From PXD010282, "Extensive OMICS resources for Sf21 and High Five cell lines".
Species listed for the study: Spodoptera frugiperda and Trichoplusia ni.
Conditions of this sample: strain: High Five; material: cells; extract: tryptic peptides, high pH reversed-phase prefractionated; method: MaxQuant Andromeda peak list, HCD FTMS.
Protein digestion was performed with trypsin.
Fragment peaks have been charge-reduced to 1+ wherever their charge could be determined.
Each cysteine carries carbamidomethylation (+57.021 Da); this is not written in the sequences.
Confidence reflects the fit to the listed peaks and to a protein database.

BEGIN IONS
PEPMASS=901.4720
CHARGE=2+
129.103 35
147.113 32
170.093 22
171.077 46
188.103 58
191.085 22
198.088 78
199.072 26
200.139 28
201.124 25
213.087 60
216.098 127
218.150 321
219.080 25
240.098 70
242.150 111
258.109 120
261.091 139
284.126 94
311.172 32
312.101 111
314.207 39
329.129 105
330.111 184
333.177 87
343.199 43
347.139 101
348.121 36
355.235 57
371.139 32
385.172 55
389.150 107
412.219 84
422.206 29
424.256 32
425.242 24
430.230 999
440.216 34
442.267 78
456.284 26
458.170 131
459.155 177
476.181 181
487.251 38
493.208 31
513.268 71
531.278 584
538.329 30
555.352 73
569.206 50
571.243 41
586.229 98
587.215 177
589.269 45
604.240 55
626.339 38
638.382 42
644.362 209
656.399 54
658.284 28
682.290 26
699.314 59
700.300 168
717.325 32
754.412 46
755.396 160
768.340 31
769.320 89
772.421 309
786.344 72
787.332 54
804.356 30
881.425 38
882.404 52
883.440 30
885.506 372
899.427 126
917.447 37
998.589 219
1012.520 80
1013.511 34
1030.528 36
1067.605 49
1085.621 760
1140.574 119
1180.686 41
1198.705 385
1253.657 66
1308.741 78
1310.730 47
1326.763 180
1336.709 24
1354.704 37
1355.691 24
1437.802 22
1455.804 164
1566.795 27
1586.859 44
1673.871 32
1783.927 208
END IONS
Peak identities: 129.103 y1-H2O | 147.113 y1 | 188.103 a2 | 191.085 internal SM-CO | 198.088 b2-H2O | 199.072 b2-NH3 | 200.139 y2-H2O | 201.124 y2-NH3 | 213.087 internal PD | 216.098 b2 | 218.150 y2 | 219.080 internal SM | 240.098 internal EQ-H2O | 242.150 internal QL | 258.109 internal EQ | 261.091 internal ME | 284.126 internal PDA | 314.207 internal LSL | 329.129 b3-H2O | 330.111 b3-NH3 | 333.177 y3 | 343.199 internal QIT | 347.139 b3 | 348.121 internal SME | 355.235 internal LIQ | 371.139 internal MEQ-H2O | 385.172 internal TPDA | 389.150 internal MEQ | 412.219 y4-H2O | 430.230 y4 | 442.267 internal QLSL | 456.284 internal IQIT | 458.170 b4-H2O | 459.155 b4-NH3 | 476.181 b4 | 513.268 y5-H2O | 531.278 y5 | 586.229 b5-H2O | 587.215 b5-NH3 | 604.240 b5 | 644.362 y6 | 699.314 b6-H2O | 700.300 b6-NH3 | 717.325 b6 | 754.412 y7-H2O | 755.396 y7-NH3 | 772.421 y7 | 786.344 b7-H2O | 787.332 b7-NH3 | 804.356 b7 | 885.506 y8 | 899.427 b8-H2O | 917.447 b8 | 998.589 y9 | 1012.520 b9-H2O | 1030.528 b9 | 1067.605 y10-H2O | 1085.621 y10 | 1140.574 b10-H2O | 1180.686 y11-H2O | 1198.705 y11 | 1253.657 b11-H2O | 1326.763 y12 | 1354.704 b12-H2O | 1355.691 b12-NH3 | 1437.802 y13-H2O | 1455.804 y13 | 1566.795 b14-H2O | 1586.859 y14 | 1673.871 y15
Potential peptides:
1. QSMEQLSLIQITPDAK: 99%
Modified residues: none
Monoisotopic mass: 1800.9292 Da
Error: +0.2 ppm
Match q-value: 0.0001
Observed mass: 1800.929 Da
Residues whose order the peaks leave open: none